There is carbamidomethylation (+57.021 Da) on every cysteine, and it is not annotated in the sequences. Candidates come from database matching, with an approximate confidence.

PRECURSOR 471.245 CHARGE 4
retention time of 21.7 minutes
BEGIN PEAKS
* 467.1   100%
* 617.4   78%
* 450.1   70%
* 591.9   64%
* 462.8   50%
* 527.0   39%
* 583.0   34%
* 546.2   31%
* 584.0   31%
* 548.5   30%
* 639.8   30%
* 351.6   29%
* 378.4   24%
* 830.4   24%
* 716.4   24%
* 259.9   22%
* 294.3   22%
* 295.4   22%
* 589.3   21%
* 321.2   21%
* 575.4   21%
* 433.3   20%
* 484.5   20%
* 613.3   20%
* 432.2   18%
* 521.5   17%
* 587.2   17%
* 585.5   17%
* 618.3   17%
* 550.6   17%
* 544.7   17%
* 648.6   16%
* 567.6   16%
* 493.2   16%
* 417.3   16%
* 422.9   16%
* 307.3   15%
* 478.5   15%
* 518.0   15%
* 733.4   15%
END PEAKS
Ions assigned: 321.2 y3 +SSK; 450.1 y4 +E; 587.2 y5 +H; 294.3 y5 2+; 351.6 y9 3+; 546.2 b4; 617.4 b5 +A; 716.4 b6 +V; 830.4 b7 +N; 484.5 b8 2+ +H; 548.5 b9 2+ +Q; 591.9 b10 2+ +S; 648.6 b11 2+ +L; 432.2 y4-H2O; 527.0 y9 2+ or y14 3+; 618.3 b5 M+1
Call: FRELAVNHQSLHESSK (prob. 0.99)
Elemental formula: C81H128N26O26
Theoretical neutral mass: 1880.9493 Da
Share of listed intensity explained: 47%
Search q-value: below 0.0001
Protein: Uncharacterized protein YxbC (yxbC, P46327)
Protein's organism: Bacillus subtilis
Precursor neutral mass: 1880.951 Da
Order not fixed by the main ion series: F1-L4, S14-K16

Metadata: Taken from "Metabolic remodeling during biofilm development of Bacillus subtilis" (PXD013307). Organism: Bacillus subtilis subsp. subtilis NCIB 3610 = ATCC 6051 = DSM 10. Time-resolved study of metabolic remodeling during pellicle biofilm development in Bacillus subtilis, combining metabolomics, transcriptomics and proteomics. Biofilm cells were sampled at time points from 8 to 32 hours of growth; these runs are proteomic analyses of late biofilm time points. Recorded for this sample: strain: NCIB 3610; material: pellicle biofilm cells; time: 32 h. The sample was digested using trypsin. Tandem mass spectra were obtained by HCD. Low-resolution MS/MS; allow 0.5 m/z on fragment masses.